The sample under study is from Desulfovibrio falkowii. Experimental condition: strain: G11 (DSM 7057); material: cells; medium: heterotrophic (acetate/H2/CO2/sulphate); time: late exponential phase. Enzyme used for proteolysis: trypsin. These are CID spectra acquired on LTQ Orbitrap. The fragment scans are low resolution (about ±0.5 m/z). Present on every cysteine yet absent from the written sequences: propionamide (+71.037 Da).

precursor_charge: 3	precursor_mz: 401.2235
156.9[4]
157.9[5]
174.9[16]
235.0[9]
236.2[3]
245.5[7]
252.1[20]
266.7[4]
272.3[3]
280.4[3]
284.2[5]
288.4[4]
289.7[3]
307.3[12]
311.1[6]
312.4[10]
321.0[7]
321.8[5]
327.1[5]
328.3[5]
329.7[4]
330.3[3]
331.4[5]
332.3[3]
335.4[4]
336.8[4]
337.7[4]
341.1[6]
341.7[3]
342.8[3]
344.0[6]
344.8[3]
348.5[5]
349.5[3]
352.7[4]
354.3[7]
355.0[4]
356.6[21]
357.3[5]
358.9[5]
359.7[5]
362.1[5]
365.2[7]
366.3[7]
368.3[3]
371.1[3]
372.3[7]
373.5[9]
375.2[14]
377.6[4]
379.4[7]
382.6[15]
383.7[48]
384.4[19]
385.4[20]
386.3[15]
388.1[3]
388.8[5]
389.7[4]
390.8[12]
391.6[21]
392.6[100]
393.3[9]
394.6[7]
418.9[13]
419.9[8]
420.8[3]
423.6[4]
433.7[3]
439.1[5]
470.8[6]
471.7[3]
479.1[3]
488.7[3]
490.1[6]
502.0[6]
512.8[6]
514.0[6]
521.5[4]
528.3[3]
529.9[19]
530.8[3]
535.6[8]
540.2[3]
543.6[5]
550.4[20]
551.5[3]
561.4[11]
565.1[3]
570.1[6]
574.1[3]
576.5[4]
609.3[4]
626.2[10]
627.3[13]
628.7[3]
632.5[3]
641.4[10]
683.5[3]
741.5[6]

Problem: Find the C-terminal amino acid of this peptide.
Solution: Arginine, i.e. R.

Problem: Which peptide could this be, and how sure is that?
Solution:
* AKEQLAAVESR: 0.98

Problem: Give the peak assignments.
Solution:
  356.6 b7++
  561.4 y5+
  312.4 b6-H2O++
  641.4 b6+
  373.5 y7++